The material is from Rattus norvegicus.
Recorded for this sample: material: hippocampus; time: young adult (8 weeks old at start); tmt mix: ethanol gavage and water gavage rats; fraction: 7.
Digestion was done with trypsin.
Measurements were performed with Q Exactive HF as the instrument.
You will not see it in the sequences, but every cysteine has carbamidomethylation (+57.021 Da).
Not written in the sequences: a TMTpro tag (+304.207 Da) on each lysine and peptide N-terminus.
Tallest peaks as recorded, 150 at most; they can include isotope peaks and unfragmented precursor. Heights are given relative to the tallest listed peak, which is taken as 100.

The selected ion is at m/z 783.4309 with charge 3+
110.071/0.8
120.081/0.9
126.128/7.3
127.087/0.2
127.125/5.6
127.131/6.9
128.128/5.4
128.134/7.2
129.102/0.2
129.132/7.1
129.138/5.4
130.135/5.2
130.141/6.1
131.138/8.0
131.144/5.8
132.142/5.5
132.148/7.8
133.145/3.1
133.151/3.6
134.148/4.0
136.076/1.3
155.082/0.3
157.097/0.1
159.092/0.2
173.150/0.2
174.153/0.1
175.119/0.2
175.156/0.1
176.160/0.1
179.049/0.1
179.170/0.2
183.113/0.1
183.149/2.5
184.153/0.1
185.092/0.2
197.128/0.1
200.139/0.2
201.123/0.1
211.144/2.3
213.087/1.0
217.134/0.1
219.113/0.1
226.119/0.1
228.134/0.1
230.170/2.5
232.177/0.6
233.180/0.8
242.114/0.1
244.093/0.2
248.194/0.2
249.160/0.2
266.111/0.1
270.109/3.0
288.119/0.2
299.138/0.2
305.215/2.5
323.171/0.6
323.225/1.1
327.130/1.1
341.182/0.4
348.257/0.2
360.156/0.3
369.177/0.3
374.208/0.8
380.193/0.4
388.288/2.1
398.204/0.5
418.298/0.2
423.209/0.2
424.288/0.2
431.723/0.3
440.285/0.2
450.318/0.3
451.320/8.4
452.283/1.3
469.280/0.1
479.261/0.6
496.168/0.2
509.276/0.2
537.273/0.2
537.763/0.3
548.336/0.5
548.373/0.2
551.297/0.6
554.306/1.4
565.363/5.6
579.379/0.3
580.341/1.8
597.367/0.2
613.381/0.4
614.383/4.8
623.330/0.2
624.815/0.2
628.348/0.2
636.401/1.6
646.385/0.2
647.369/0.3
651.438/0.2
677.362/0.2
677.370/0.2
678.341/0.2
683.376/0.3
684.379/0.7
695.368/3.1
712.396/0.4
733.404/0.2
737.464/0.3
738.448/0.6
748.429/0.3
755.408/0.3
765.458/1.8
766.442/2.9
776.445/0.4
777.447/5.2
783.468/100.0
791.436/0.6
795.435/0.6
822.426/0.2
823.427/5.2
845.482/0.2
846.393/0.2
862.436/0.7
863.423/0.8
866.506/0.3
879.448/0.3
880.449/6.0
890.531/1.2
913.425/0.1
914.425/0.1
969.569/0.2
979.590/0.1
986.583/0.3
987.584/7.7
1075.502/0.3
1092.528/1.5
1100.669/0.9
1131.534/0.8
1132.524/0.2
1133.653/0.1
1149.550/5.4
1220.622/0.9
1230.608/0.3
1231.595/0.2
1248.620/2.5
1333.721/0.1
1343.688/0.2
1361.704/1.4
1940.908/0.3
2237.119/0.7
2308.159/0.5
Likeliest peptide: FQDQGPDGVLPLYYK
P(correct): 99%
PTMs: only the fixed ones
Precursor error: -0.0 ppm
Cleavages seen: 13 of 14
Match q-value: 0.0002
Protein's organism: Rattus norvegicus
Measured neutral mass: 2347.271 Da
Stretches of unproven order: P6-D7
Peak annotations:
120.081	imm. F
126.128	tag reporter
127.087	internal GP-CO
127.125	tag reporter
127.131	tag reporter
128.128	tag reporter
128.134	tag reporter
129.102	internal GV-CO
129.132	tag reporter
129.138	tag reporter
130.135	tag reporter
130.141	tag reporter
131.138	tag reporter
131.144	tag reporter
132.142	tag reporter
132.148	tag reporter
133.145	tag reporter
133.151	tag reporter
134.148	tag reporter
136.076	imm. Y
155.082	internal GP
157.097	internal GV
183.149	internal LP-CO
184.153	internal LP-CO M+1
185.092	internal PD-CO
211.144	internal LP
213.087	internal PD
244.093	internal QD
270.109	internal GPD
305.215	cleaved tag
327.130	internal GPDG
369.177	internal PDGV
374.208	internal PLY
424.288	a1
451.320	y1
452.283	b1
537.273	internal PLYY
580.341	b2
614.383	y2
677.362	b3-H2O
678.341	b3-NH3
695.368	b3
777.447	y3
795.435	a4
823.427	b4
862.436	b5-H2O
863.423	b5-NH3
880.449	b5
890.531	y4
987.584	y5
1075.502	b7-NH3
1092.528	b7
1100.669	y6
1131.534	b8-H2O
1132.524	b8-NH3
1149.550	b8
1220.622	a9
1230.608	b9-H2O
1231.595	b9-NH3
1248.620	b9
1343.688	b10-H2O
1361.704	b10